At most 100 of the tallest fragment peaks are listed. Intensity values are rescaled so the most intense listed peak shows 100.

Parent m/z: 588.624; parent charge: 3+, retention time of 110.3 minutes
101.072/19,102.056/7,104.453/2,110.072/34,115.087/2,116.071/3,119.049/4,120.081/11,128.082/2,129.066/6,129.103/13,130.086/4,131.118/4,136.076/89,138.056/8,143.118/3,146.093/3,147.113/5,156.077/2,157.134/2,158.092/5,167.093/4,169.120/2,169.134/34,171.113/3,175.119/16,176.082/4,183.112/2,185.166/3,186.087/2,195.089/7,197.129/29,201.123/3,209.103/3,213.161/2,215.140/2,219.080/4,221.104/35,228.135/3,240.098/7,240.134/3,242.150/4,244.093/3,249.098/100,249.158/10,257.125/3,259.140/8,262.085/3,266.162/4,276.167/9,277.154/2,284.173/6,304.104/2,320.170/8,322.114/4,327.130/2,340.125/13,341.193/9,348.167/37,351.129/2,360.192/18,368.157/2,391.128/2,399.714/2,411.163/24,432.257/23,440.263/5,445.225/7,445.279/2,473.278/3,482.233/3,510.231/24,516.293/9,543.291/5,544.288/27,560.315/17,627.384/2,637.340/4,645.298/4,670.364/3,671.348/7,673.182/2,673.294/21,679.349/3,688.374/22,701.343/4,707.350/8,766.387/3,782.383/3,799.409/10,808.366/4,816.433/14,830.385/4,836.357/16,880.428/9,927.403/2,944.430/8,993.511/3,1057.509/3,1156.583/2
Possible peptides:
* [-17.0265]-QHVPVYINENM[+15.9949]VGHK	99%
Molecular formula: C78H118N22O23S; Calculated monoisotopic mass: 1762.8461 Da; Share of listed intensity explained: 61%; Bond coverage: 12 of 14; Protein match: Small ribosomal subunit protein uS19 (rpsS, Q7WRC1); Location: 56-70; Measured neutral mass: 1762.850 Da
Annotation:
147.113  y1
284.173  y2
341.193  y3
440.263  y4
701.343  y6
830.385  y7
944.430  y8
1057.509  y9
249.098  b2
348.167  b3
445.225  b4
544.288  b5
707.350  b6
129.103  y1-H2O
130.086  y1-NH3
266.162  y2-H2O
637.340  y6-CH4SO
766.387  y7-CH4SO
880.428  y8-CH4SO
927.403  y8-NH3
993.511  y9-CH4SO
1156.583  y10-CH4SO
221.104  a2
320.170  a3
516.293  a5
167.093  GH-CO internal
169.134  VP-CO internal
195.089  GH internal
197.129  VP internal
228.135  IN internal
244.093  NE internal
249.158  YI-CO internal
262.085  NM[+15.9949] internal
277.154  YI internal
360.192  PVY internal
391.128  ENM[+15.9949] internal
473.278  PVYI internal
101.072  Q immonium
102.056  E immonium
110.072  H immonium
136.076  Y immonium

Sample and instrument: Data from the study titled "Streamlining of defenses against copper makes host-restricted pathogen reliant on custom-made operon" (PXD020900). The sample comes from Bordetella bronchiseptica. Experimental condition: material: cells; medium: Stainer-Scholte medium. Protease used: trypsin. The instrument was Q Exactive.